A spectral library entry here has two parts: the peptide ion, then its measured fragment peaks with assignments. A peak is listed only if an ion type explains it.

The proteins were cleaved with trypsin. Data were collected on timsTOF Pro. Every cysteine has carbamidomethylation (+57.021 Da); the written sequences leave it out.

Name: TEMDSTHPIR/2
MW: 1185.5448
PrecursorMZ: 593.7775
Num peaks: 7
385.254 100 y3
478.736 25 y8^2
522.315 21 y4
710.383 80 y6
825.421 95 y7
956.467 15 y8
1085.504 17 y9
Estimated confidence: 0.99

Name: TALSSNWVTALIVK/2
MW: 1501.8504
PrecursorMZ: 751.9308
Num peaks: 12
246.179 16 y2
359.263 11 y3
556.819 17 y10-H2O^2
574.282 14 b6
644.429 95 y6
743.417 34 precursor-NH3^2
743.497 100 y7
760.361 10 b7
929.566 14 y8
1043.623 27 y9
1113.625 11 y10-NH3
1217.683 22 y11
Estimated confidence: 0.99

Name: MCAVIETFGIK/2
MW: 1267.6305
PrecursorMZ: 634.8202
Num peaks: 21
284.195 3 internal AVI
292.077 14 b2
306.145 2 internal TFG
317.216 8 y3
331.143 9 internal CAV
363.114 25 b3
413.235 3 internal AVIE
419.227 3 internal TFGI
444.226 2 internal CAVI
462.182 5 b4
464.283 11 y4
547.324 2 y5-H2O
565.331 27 y5
676.362 6 y6-H2O
694.374 49 y6
704.304 2 b6
807.457 100 y7
906.525 53 y8
977.561 82 y9
1120.570 3 y10-NH3
1137.595 21 y10
Estimated confidence: 0.99